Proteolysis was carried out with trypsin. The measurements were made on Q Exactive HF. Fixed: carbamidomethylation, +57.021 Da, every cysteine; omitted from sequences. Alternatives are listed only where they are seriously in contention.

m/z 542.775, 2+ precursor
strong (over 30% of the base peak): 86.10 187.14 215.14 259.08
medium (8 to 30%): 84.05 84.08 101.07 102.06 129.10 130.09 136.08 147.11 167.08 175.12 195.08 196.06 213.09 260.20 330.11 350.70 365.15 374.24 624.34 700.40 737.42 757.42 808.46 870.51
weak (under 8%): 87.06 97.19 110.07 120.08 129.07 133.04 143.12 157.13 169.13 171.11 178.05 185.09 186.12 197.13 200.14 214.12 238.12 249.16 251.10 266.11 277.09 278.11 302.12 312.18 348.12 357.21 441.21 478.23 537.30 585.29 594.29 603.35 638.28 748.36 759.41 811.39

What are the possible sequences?
EM[+15.9949]ALSYNLK, 0.99

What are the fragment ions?
y1 = 147.11 | y2 = 260.20 | y3 = 374.24 | y4 = 537.30 | y5 = 624.34 | y6 = 737.42 | y7 = 808.46 | b2 = 277.09 | b3 = 348.12 | y1-H2O = 129.10 | y1-NH3 = 130.09 | y3-NH3 = 357.21 | b2-CH4SO = 213.09 | b2-H2O = 259.08 | b3-H2O = 330.11 | a1 = 102.06 | internal SYN = 365.15 | internal LSYN = 478.23 | immonium E-H2O = 84.05 | immonium K-NH3 = 84.08 | immonium L/I = 86.10 | immonium N = 87.06 | immonium Y = 136.08

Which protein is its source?
Vitellogenin B (A0A4Y5R7W2, Locusta migratoria), residues 325 to 333 (other genes whose proteins hold it: 1).

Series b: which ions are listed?
b2 and b3.